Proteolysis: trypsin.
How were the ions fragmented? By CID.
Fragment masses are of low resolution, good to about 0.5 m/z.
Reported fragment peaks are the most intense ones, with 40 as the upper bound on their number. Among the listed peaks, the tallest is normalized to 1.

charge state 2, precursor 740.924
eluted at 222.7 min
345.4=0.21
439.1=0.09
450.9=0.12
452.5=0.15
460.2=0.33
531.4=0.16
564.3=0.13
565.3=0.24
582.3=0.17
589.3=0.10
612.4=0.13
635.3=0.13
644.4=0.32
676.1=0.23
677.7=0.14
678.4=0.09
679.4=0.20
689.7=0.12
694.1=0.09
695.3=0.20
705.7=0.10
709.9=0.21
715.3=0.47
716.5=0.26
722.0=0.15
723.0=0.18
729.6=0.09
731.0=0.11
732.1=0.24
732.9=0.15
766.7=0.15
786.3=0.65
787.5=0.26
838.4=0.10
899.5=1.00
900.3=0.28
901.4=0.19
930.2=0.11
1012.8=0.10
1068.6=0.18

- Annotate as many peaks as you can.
  345.4,y3+ +GLR
460.2,y4+ +D
531.4,y5+ +A
644.4,y6+ +L
715.3,y7+ +A
786.3,y8+ +A
899.5,y9+ +L
1012.8,y10+ +L
612.4,y12++ +PN
582.3,b6+
695.3,b7+ +L
564.3,b6-H2O+
565.3,b6-NH3+
732.1,prec-H2O++
716.5,y7+ iso1
787.5,y8+ iso1
900.3,y9+ iso1

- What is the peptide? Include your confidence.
  LSGPNLLAALADGLR (0.99)

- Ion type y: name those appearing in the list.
  y3, y4, y5, y6, y7, y8, y9, y10 and y12.

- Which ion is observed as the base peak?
  The identity of the m/z 899.5 peak is y9+: the last 9 residues (LAALADGLR), charge 1+.